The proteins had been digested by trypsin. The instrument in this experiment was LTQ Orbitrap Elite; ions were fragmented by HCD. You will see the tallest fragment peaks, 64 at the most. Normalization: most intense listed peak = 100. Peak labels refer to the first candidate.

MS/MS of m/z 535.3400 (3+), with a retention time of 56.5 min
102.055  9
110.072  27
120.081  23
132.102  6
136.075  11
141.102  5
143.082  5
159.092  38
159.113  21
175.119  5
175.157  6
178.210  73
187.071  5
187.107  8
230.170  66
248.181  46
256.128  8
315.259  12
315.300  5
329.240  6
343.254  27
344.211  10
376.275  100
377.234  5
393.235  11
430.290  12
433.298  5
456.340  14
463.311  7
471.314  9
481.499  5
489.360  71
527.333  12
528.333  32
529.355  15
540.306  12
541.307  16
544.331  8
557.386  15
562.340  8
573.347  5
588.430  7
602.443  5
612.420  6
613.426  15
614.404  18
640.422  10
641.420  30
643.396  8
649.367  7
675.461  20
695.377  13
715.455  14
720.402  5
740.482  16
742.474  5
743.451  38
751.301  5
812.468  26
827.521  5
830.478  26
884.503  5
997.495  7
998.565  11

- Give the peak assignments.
  102.055 [E immonium], 230.170 [intact tag], 315.259 [a1], 343.254 [b1], 376.275 [y1], 456.340 [b2], 489.360 [y2], 557.386 [b3], 588.430 [y3], 614.404 [b4], 675.461 [y4], 715.455 [a5], 743.451 [b5], 812.468 [b6-H2O], 830.478 [b6], 998.565 [b8-H2O]

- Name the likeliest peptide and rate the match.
  (tmt)-ILTGESVSVIK(tmt)
Assignment confidence: 0.99

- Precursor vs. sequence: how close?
  Computed m/z 535.3393, giving +1.2 ppm error.

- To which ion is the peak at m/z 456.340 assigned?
  At m/z 456.340 the ion is b2, which denotes the first 2 residues (IL), charge 1+.

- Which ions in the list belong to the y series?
  y1, y2, y3 and y4.